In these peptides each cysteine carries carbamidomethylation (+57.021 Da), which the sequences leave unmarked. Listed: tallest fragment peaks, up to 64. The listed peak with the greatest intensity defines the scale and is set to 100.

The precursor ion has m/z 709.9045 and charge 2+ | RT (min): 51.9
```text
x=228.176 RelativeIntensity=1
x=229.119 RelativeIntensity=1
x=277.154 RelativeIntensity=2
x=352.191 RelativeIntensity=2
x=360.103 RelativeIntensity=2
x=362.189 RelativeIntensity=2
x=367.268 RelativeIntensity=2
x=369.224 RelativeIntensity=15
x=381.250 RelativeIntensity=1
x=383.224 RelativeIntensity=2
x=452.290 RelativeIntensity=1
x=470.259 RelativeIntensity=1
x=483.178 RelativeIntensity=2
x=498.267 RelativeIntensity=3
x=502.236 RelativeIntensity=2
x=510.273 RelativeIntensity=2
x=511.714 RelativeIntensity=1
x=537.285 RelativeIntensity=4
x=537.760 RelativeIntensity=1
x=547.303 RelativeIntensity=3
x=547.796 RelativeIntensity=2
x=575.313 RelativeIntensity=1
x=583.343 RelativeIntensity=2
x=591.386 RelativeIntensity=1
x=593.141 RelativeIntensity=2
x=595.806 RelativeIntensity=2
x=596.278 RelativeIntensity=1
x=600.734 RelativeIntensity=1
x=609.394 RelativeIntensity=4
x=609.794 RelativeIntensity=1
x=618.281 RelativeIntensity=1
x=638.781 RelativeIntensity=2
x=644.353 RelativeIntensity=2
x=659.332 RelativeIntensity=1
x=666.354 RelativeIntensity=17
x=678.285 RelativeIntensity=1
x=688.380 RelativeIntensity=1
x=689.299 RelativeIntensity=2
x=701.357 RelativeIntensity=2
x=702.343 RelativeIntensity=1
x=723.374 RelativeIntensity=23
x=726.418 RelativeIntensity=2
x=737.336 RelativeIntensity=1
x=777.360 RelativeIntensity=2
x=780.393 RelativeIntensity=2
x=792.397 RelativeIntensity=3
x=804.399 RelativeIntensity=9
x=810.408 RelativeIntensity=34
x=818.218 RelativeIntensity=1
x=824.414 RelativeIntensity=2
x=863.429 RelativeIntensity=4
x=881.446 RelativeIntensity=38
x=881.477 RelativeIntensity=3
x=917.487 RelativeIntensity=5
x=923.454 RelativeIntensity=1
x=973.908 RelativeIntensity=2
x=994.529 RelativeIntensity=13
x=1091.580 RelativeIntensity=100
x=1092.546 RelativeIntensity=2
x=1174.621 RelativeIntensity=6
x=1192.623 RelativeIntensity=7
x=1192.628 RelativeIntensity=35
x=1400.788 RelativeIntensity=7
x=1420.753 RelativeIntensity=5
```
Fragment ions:
362.189  y7²⁺
369.224  y3
383.224  int TPLA
498.267  y4
537.285  y11-H2O²⁺
591.386  b6-H2O
609.394  b6
644.353  y13-H2O²⁺
666.354  y6
723.374  y7
792.397  y8-H2O
810.408  y8
863.429  y9-H2O
881.446  y9
994.529  y10
1091.580  y11
1174.621  y12-H2O
1192.628  y12
Suggested sequence: LITPLASGPAEPPR
Confidence: 0.99
Molecular formula: C64H107N17O19
Calculated monoisotopic mass: 1417.7929 Da
Matched intensity: 75%
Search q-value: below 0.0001
Observed mass: 1417.794 Da

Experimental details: Digestion: trypsin. Tandem mass spectra were obtained on timsTOF Pro.